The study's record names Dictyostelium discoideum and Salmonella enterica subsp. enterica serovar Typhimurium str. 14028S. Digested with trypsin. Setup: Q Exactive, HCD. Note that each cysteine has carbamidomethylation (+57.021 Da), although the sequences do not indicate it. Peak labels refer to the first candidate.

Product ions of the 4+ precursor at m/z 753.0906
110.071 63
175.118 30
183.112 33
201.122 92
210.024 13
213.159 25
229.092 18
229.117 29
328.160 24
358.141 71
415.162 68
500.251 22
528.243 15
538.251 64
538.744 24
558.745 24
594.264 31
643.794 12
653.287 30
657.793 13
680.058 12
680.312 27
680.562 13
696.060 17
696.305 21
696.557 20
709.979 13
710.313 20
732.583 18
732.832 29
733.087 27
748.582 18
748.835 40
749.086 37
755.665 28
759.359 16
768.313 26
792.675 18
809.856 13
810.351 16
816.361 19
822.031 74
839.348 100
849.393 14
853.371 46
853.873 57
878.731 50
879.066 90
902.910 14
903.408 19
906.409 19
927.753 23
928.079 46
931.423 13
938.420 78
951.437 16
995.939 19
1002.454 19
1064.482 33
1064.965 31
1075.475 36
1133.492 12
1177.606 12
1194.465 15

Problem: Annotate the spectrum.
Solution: 175.118 is y1 +R, 653.287 is y5, 768.313 is y6 +D, 839.348 is y7 +A, 938.420 is y8 +V, 1075.475 is y9 +H, 809.856 is y14²⁺, 853.371 is y15²⁺ +S, 902.910 is y16²⁺ +V, 995.939 is y18²⁺ +DA, 709.979 is y19³⁺ +H, 755.665 is y20³⁺ +H, 822.031 is y22³⁺ +AQ, 878.731 is y24³⁺ +GI, 927.753 is y25³⁺ +M[Oxidation], 696.060 is y25⁴⁺, 229.117 is b2 +EV, 657.793 is y11-NH3²⁺, 358.141 is b3-H2O, 415.162 is b4-H2O, 528.243 is b5-H2O, 558.745 is b10-H2O²⁺, 594.264 is b11-H2O²⁺, 643.794 is b12-H2O²⁺, 201.122 is a2, 748.582 is prec-H2O⁴⁺, 748.835 is prec-NH3⁴⁺, 110.071 is imm. H, 696.305 is y25⁴⁺ iso1, 696.557 is y25⁴⁺ iso2, 710.313 is y19³⁺ iso1, 749.086 is prec-NH3⁴⁺ iso1, 810.351 is y14²⁺ iso1, 853.873 is y15²⁺ iso1, 879.066 is y24³⁺ iso1, 903.408 is y16²⁺ iso1

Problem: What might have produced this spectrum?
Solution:
1. EVM[Oxidation]GIAQHHDAVSGTEQQHVADDYAER 0.99